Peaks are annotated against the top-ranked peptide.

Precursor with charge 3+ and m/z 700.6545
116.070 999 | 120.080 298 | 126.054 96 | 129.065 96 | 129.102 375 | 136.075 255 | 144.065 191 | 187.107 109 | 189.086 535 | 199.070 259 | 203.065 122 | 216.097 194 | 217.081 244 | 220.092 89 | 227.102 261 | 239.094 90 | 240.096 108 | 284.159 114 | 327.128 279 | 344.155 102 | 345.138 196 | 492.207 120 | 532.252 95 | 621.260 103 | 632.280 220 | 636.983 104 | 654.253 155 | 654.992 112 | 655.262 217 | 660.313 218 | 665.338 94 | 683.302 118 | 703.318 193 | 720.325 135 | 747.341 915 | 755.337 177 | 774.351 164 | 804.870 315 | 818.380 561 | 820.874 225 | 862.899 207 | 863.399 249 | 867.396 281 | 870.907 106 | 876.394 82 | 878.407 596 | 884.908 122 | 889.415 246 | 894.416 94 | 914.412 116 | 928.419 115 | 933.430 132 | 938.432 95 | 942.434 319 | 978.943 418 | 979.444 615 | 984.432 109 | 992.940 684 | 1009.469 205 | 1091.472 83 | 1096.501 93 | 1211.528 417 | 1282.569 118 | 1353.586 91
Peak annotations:
- y1, 116.070
- immonium F, 120.080
- a2, 189.086
- b2-H2O, 199.070
- internal-DS, 203.065
- internal-SQ, 216.097
- b2, 217.081
- y2-H2O, 227.102
- b3-H2O, 327.128
- b3, 345.138
- b4, 492.207
- y4, 532.252
- y5, 660.313
- y6, 747.341
- y13++, 755.337
- y14++, 804.870
- y7, 818.380
- b15++, 862.899
- b15++ isotope, 863.399
- y15++, 878.407
- y8, 889.415
- b16++, 928.419
- y16-H2O++, 933.430
- y16++, 942.434
- b17-NH3++, 984.432
- b17++, 992.940
- b8, 1009.469
- y10, 1091.472
- b9, 1096.501
- b10, 1211.528
- b11, 1282.569
Putative peptide: DTQFVRFDSDAASQRMEP [confident, 99%]
Formula: C88H134N26O32S | Monoisotopic mass: 2098.9378 Da | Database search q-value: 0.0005 | From protein: HLA class I histocompatibility antigen, A alpha chain (HLA-A, P04439) | Position in protein: 54-71 | Residues whose order the peaks leave open: D1-T2, R6-D8

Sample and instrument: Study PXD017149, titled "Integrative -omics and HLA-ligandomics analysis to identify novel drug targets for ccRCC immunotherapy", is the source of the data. The sample is from Homo sapiens. Experimental condition: material: tumor tissue; clinical group: clear cell renal cell carcinoma; extract: HLA class II peptides (Tü39 and L243 immunoprecipitation). Protease treatment was omitted before the peptides were measured. Spectra were acquired by HCD fragmentation; the instrument was LTQ Orbitrap.